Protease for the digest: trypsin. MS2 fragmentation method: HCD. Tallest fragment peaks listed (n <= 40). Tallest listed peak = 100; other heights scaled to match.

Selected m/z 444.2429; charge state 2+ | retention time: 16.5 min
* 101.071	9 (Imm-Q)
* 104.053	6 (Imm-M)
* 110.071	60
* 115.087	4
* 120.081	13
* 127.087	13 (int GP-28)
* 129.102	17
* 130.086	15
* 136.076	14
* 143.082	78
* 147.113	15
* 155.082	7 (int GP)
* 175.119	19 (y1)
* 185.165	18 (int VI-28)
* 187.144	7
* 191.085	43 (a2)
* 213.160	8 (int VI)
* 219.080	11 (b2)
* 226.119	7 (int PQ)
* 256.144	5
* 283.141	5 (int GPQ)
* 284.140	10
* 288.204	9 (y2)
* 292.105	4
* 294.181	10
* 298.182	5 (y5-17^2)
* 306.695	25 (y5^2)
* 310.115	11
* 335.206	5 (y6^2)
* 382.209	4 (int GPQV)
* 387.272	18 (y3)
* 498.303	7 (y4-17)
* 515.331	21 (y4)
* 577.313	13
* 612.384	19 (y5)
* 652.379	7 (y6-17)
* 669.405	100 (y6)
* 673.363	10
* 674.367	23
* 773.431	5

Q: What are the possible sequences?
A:
1. SMGPQVIR | high

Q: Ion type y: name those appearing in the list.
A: y1, y2, y3, y4, y5 and y6.

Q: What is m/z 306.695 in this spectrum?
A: m/z: 306.695 | Ion: y5^2 | Description: the last 5 residues (PQVIR), charge 2+

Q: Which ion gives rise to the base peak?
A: That's y6 at m/z 669.405, in other words the last 6 residues (GPQVIR), charge 1+.